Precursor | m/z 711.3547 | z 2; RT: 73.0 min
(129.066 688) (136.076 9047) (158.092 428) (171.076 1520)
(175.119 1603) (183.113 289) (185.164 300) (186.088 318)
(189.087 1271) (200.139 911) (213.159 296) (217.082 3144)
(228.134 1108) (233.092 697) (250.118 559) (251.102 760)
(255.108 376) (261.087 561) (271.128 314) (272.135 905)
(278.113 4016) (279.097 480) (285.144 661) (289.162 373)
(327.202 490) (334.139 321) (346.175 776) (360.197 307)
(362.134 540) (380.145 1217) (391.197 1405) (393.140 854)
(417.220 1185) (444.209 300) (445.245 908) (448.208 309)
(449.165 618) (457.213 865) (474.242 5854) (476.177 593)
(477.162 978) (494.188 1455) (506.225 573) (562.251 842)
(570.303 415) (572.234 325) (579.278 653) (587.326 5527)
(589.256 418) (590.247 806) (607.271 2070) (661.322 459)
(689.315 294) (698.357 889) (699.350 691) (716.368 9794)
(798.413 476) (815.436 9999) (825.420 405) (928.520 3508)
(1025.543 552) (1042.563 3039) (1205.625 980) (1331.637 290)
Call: TDYNLVELGGANR
Confidence: 99%
Mods: none; Calculated mass: 1420.6947 Da; Mass error: +0.1 ppm; Bond coverage: 11 of 12
Fragment assignments:
(129.066 688)[internal GA] (136.076 9047)[imm(Y)] (158.092 428)[y1-NH3] (171.076 1520)[unknown]
(175.119 1603)[y1] (183.113 289)[unknown] (185.164 300)[internal LV-CO] (186.088 318)[internal AN]
(189.087 1271)[a2] (200.139 911)[internal NL-CO] (213.159 296)[internal LV] (217.082 3144)[b2]
(228.134 1108)[internal NL] (233.092 697)[unknown] (250.118 559)[internal YN-CO] (251.102 760)[internal DY-CO]
(255.108 376)[unknown] (261.087 561)[unknown] (271.128 314)[unknown] (272.135 905)[y2-NH3]
(278.113 4016)[internal YN] (279.097 480)[internal DY] (285.144 661)[unknown] (289.162 373)[y2]
(327.202 490)[internal NLV] (334.139 321)[unknown] (346.175 776)[unknown] (360.197 307)[y3]
(362.134 540)[b3-H2O] (380.145 1217)[b3] (391.197 1405)[internal YNL] (393.140 854)[internal DYN]
(417.220 1185)[y4] (444.209 300)[unknown] (445.245 908)[unknown] (448.208 309)[unknown]
(449.165 618)[unknown] (457.213 865)[y5-NH3] (474.242 5854)[y5] (476.177 593)[b4-H2O]
(477.162 978)[b4-NH3] (494.188 1455)[b4] (506.225 573)[internal DYNL] (562.251 842)[unknown]
(570.303 415)[y6-NH3] (572.234 325)[unknown] (579.278 653)[a5] (587.326 5527)[y6]
(589.256 418)[b5-H2O] (590.247 806)[b5-NH3] (607.271 2070)[b5] (661.322 459)[unknown]
(689.315 294)[b6-NH3] (698.357 889)[y7-H2O] (699.350 691)[unknown] (716.368 9794)[y7]
(798.413 476)[y8-NH3] (815.436 9999)[y8] (825.420 405)[unknown] (928.520 3508)[y9]
(1025.543 552)[y10-NH3] (1042.563 3039)[y10] (1205.625 980)[y11] (1331.637 290)[unknown]

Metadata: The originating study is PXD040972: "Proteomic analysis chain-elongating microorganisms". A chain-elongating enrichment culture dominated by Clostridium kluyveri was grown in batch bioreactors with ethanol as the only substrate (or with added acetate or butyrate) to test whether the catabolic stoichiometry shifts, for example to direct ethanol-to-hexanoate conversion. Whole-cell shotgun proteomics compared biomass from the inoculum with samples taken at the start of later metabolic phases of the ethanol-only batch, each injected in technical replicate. Recorded for this sample: organism: Clostridium kluyveri-dominated enrichment culture; material: cell pellet; medium: mineral medium. Digestion was done with trypsin. The instrument was Q Exactive, and the fragmentation method was HCD.